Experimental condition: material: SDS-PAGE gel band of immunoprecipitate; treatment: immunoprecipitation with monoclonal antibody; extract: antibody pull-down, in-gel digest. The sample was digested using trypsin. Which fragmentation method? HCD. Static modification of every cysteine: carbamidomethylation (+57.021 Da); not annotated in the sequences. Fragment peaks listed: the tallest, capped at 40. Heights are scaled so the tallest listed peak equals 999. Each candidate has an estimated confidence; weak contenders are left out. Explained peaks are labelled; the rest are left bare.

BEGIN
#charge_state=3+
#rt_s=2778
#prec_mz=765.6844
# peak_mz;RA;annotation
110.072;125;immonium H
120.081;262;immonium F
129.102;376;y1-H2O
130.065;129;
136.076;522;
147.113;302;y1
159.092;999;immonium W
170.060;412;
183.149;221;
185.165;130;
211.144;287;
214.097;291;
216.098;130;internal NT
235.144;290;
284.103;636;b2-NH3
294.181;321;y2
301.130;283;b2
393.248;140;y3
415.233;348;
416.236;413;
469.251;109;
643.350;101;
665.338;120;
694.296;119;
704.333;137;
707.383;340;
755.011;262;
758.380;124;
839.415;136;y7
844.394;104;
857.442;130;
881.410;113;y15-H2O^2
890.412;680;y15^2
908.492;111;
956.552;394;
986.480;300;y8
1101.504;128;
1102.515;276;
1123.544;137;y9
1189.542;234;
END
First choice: WNNTPMDEALHFGHHDVFK [fairly confident]
PTMs: none; Elemental formula: C104H143N29O29S; Calculated mass: 2294.0327 Da; Mass error: -0.6 ppm; Bond coverage: 8 of 18; Precursor neutral mass: 2294.031 Da; Order not shown by the fragments: W1-N2, N3-T4, P5-L10, G13-D16